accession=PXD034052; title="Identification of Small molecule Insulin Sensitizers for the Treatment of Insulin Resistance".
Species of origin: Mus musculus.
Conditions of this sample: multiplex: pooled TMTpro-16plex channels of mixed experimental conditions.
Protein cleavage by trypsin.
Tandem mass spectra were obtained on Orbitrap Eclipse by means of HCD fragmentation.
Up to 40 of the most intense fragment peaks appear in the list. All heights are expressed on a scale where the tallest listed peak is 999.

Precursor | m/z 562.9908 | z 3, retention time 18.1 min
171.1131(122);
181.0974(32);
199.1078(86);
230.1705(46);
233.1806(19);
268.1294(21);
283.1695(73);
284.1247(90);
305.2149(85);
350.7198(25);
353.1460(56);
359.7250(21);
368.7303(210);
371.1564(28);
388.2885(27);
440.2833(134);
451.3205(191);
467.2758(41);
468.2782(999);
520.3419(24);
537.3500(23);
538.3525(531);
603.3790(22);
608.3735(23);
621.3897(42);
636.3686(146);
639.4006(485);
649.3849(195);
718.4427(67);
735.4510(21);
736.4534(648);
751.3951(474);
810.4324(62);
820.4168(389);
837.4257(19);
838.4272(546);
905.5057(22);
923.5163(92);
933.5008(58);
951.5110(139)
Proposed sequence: (+304.21)-YPADSLPTSK(+304.21)
Estimated confidence: 99%
PTMs: a TMTpro tag on the N-terminus and a TMTpro tag on K10; Bonds covered: 8 of 9; Species: Mus musculus; Observed mass: 1685.951 Da
Fragment matches:
451.3205 y1+
538.3525 y2+
639.4006 y3+
736.4534 y4+
368.7303 y4++
468.2782 b1+
636.3686 b3+
751.3951 b4+
838.4272 b5+
951.5110 b6+
520.3419 y2-H2O+
621.3897 y3-H2O+
718.4427 y4-H2O+
359.7250 y4-H2O++
820.4168 b5-H2O+
933.5008 b6-H2O+
440.2833 a1+
608.3735 a3+
810.4324 a5+
923.5163 a6+
171.1131 int(PT-CO)
181.0974 int(PT-H2O)
199.1078 int(PT)
284.1247 int(PAD)
371.1564 int(PADS)
305.2149 intact tag